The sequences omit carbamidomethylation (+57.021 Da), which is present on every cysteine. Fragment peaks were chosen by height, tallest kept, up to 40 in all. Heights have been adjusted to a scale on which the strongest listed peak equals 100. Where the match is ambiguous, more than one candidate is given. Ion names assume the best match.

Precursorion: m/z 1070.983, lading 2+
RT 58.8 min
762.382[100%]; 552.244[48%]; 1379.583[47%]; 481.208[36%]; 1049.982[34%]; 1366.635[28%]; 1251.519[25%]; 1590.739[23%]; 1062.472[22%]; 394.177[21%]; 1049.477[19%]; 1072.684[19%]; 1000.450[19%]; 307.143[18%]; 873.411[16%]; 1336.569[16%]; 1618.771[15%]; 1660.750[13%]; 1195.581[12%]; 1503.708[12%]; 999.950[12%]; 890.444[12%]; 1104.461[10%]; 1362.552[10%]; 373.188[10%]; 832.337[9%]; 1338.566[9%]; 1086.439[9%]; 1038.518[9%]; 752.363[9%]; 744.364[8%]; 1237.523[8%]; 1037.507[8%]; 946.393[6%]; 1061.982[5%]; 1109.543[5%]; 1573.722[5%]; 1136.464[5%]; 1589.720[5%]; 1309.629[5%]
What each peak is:
* 307.143 = y2 +CK
* 394.177 = y3 +S
* 481.208 = y4 +S
* 552.244 = y5 +A
* 762.382 = y7 +PI
* 890.444 = y8 +Q
* 1037.507 = y9 +F
* 1195.581 = y11 +SA
* 1309.629 = y12 +N
* 1366.635 = y13 +G
* 1503.708 = y14 +H
* 752.363 = y14^2+
* 1590.739 = y15 +S
* 999.950 = y18^2+ +TFC
* 832.337 = b7
* 946.393 = b8 +N
* 1104.461 = b10 +SA
* 1251.519 = b11 +F
* 1379.583 = b12 +Q
* 1589.720 = b14 +PI
* 1660.750 = b15 +A
* 744.364 = y7-H2O
* 873.411 = y8-NH3
* 1573.722 = y15-NH3
* 373.188 = b3-H2O
* 1086.439 = b10-H2O
* 1362.552 = b12-NH3
* 1061.982 = prec-H2O^2+
* 1062.472 = prec-NH3^2+
* 1000.450 = y18^2+ isotope
* 1038.518 = y9 isotope
Call: (+43.01)-VTFCSHGNSAFQPIASSCK
ID confidence: confident
PTMs: carbamylation on the N-terminus
Elemental formula: C90H137N27O30S2
Matched intensity: 82%
Bonds covered: 13 of 18
Source protein: YEATS domain-containing protein 2 (YEATS2, Q9ULM3)
Protein positions: 417-435
Residues whose order the peaks leave open: T2-C4, S9-A10, P13-I14, C18-K19

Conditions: The sample was sourced from Homo sapiens. Proteins were digested with trypsin. Fragmentation used: HCD.